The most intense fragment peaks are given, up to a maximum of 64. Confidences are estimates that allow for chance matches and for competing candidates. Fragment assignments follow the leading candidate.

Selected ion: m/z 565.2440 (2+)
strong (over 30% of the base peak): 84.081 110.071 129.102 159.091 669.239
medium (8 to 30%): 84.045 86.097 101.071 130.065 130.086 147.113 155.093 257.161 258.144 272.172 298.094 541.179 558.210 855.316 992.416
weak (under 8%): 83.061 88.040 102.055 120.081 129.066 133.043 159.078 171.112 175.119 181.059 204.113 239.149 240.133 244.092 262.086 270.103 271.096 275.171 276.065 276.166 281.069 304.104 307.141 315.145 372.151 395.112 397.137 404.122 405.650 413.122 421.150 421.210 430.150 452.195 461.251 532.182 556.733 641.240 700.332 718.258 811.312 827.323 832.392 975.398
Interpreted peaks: 147.113 (y1 +K), 275.171 (y2 +Q), 461.251 (y3 +W), 832.392 (y6 +DQQ), 992.416 (y7 +C[Carbamidomethyl]), 298.094 (b2 +HC[Carbamidomethyl]), 413.122 (b3 +D), 541.179 (b4 +Q), 271.096 (b4++), 669.239 (b5 +Q), 855.316 (b6 +W), 129.102 (y1-H2O), 130.086 (y1-NH3), 257.161 (y2-H2O), 258.144 (y2-NH3), 700.332 (y5-NH3), 975.398 (y7-NH3), 395.112 (b3-H2O), 262.086 (b4-H2O++), 270.103 (a2), 641.240 (a5), 827.323 (a6), 556.733 (p-NH3++), 244.092 (internal-DQ), 276.065 (internal-C[Carbamidomethyl]D), 315.145 (internal-QW), 372.151 (internal-DQQ), 404.122 (internal-C[Carbamidomethyl]DQ), 532.182 (internal-C[Carbamidomethyl]DQQ), 84.045 (imm(Q-NH3)), 84.081 (imm(K-NH3)), 88.040 (imm(D)), 101.071 (imm(Q)), 110.071 (imm(H)), 133.043 (imm(C(cam))), 159.091 (imm(W))
Top hit: HC[Carbamidomethyl]DQQWQK
Confidence: very high, 99%
Next best: none
Calculated mass: 1128.4771 Da | Error: -3.2 ppm | Bond coverage: 7 of 7 | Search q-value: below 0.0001 | Precursor neutral mass: 1128.473 Da | Residues the ladder does not order: none

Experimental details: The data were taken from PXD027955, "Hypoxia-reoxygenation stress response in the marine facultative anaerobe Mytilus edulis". This one is from Mytilus edulis. Sample details: material: digestive gland mitochondria; extract: phosphoprotein enrichment; treatment: hypoxia-reoxygenation (10 min anoxia, 15 min reoxygenation). Cleavage enzyme: trypsin. The instrument was Q Exactive.